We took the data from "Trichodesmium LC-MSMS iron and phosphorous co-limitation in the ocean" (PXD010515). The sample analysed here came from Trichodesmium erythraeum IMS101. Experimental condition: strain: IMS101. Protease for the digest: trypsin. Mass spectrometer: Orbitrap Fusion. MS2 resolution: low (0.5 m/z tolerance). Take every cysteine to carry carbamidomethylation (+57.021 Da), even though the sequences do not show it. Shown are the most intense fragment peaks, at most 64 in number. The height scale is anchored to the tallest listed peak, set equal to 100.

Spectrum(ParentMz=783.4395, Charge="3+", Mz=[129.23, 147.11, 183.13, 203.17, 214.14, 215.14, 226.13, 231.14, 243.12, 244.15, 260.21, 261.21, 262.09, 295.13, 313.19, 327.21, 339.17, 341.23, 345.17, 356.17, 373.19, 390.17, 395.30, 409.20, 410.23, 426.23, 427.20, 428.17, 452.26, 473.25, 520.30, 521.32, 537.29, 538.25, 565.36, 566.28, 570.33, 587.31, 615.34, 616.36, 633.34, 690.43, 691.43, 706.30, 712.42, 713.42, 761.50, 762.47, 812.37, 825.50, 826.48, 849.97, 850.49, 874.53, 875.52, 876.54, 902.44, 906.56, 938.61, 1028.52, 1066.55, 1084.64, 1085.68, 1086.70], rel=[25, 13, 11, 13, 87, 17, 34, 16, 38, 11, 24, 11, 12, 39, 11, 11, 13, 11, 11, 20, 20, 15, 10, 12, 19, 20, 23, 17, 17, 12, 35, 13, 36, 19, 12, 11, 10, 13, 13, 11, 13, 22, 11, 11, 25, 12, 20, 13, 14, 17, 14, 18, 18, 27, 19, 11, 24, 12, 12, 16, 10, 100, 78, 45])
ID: FM(+15.99)NQIAVDSNKPILAGIFLLK (99%)
Chemical formula: C109H178N26O29S
Theoretical neutral mass: 2347.2974 Da
Matched intensity: 38%
Protein's organism: Trichodesmium erythraeum
Measured neutral mass: 2347.297 Da
Peaks accounted for: 147.11: y1, 243.12: y2-NH3, 260.21: y2, 295.13: b2, 373.19: y3, 409.20: b3, 520.30: y4, 521.32: y4 isotope, 537.29: b4, 690.43: y6, 691.43: y6 isotope, 761.50: y7, 874.53: y8, 875.52: y8 isotope, 1084.64: y10, 1085.68: y10 isotope